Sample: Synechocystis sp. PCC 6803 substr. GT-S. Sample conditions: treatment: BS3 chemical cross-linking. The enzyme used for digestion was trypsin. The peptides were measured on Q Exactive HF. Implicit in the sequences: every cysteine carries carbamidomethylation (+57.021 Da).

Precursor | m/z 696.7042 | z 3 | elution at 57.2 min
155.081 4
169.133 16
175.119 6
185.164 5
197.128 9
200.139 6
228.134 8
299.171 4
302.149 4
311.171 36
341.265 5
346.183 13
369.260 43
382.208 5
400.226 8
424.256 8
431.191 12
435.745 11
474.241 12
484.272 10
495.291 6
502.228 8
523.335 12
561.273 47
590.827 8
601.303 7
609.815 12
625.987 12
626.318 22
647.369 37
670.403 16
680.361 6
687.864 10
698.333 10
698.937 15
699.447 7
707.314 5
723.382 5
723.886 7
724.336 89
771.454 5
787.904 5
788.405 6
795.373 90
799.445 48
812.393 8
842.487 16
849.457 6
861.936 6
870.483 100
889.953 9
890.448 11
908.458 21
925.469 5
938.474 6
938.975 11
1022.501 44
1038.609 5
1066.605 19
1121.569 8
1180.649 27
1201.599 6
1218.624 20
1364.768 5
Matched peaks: int. PG 155.08, int. VP-CO 169.13, y1 175.12, int. VP 197.13, int. NL-CO 200.14, int. NL 228.13, int. NLA 299.17, int. PGF 302.15, int. PVN 311.17, a3 341.27, y3 346.18, b3 369.26, int. APVN 382.21, b7^2 400.23, int. PVNL 424.26, int. PGFE 431.19, b8^2 435.75, y4 474.24, b9^2 484.27, int. PVNLA 495.29, int. PGFEA 502.23, b5 523.34, y5 561.27, b11^2 590.83, y11-NH3^2 601.30, y11^2 609.82, b12^2 647.37, b6 670.40, y6-NH3 707.31, y6 724.34, a7 771.45, y7 795.37, b7 799.45, a8 842.49, b8 870.48, y8-H2O 890.45, y8 908.46, y9 1022.50, a10 1038.61, b10 1066.61, y10 1121.57, b11 1180.65, y11-NH3 1201.60, y11 1218.62, b13 1364.77
Top hit: RLVPGFEAPVNLAYSQGNR
Estimated confidence: 99%
Mods: none
Molecular formula: C93H146N28O27
Intensity explained: 85%
Bonds covered: 14 of 18
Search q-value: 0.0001
Protein match: Glutamine synthetase (glnA, P77961)
Location: 324-342
Species: Synechocystis sp.
Observed mass: 2087.091 Da
Stretches of unproven order: R1-V3, P4-G5, G17-N18